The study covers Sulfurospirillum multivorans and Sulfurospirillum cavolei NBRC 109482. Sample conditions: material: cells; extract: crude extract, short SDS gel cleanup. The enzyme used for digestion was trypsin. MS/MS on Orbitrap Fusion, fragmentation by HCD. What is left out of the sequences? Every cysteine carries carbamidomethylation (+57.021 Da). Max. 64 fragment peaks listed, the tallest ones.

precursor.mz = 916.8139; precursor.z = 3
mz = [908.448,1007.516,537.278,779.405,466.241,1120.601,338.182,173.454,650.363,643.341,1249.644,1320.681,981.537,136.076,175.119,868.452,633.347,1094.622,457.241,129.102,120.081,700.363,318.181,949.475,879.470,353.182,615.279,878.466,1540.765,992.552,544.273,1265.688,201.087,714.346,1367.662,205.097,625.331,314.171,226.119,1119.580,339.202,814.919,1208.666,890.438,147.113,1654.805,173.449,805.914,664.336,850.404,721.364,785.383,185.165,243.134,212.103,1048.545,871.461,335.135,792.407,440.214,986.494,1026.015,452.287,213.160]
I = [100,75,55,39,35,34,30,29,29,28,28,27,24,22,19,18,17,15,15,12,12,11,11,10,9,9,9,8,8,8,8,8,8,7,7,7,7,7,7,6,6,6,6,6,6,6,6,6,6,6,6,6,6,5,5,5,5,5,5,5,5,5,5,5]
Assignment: KNDVSVGPALLNGYAELVEEIAQYR (confidence 0.99)
PTMs: none; Elemental formula: C122H194N32O40; Mass error: +2.5 ppm; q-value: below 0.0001; Organism: Sulfurospirillum multivorans; Observed mass: 2747.420 Da
Ions assigned: 136.076 -> immonium Y, 175.119 -> y1, 185.165 -> internal-LV-CO, 201.087 -> internal-AE, 213.160 -> internal-LV, 226.119 -> b2-NH3, 243.134 -> internal-EL, 314.171 -> internal-AEL, 335.135 -> internal-NGY, 338.182 -> y2, 339.202 -> internal-GPAL, 440.214 -> b4-NH3, 457.241 -> b4, 466.241 -> y3, 537.278 -> y4, 544.273 -> b5, 625.331 -> y10++, 633.347 -> b13++, 643.341 -> b6, 650.363 -> y5, 700.363 -> b7, 779.405 -> y6, 805.914 -> b16-H2O++, 814.919 -> b16++, 868.452 -> b9, 871.461 -> b17++, 890.438 -> y7-H2O, 908.448 -> y7, 981.537 -> b10, 1007.516 -> y8, 1094.622 -> b11, 1120.601 -> y9, 1208.666 -> b12, 1249.644 -> y10, 1265.688 -> b13, 1320.681 -> y11, 1540.765 -> y13, 1654.805 -> y14